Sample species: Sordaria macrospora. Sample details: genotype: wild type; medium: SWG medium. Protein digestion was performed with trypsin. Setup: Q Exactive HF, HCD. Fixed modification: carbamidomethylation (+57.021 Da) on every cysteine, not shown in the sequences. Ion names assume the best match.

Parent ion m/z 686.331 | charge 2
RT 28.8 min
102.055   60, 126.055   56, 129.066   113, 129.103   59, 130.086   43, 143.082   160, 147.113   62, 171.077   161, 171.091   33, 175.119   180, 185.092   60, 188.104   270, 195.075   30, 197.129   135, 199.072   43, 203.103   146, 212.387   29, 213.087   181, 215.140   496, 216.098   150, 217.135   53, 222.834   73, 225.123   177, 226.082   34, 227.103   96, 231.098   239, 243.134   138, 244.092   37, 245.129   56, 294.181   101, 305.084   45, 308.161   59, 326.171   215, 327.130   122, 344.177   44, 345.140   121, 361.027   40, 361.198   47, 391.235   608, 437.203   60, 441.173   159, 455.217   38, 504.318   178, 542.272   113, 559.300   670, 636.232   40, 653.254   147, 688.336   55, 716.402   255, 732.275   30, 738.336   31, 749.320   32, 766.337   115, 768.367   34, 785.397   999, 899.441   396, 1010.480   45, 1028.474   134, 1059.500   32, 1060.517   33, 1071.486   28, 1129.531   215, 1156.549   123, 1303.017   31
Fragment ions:
a1	102.055
y1	175.119
internal TE-28	203.103
internal TE-18	213.087
a2	215.140
internal EN-28	216.098
b2-18	225.123
internal EN-18	226.082
internal PE	227.103
internal TE	231.098
b2	243.134
internal EN	244.092
b3-18	326.171
internal TEN-18	327.130
b3	344.177
internal TEN	345.140
y2	361.198
b4-18	455.217
y4-17	542.272
y4	559.300
y5	688.336
y6-17	768.367
y6	785.397
y7	899.441
y8-18	1010.480
y8	1028.474
y9	1129.531
Hits: {"ELTENPEPTWR": "99%"}
Modifications: none; Calculated mass: 1370.6466 Da; Intensity explained: 59%; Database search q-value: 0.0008; From protein: NADP-dependent oxidoreductase domain-containing protein (SMACR_05610, A0A8S8ZPD0); Location: 146-156; Protein's organism: Sordaria macrospora; Precursor neutral mass: 1370.647 Da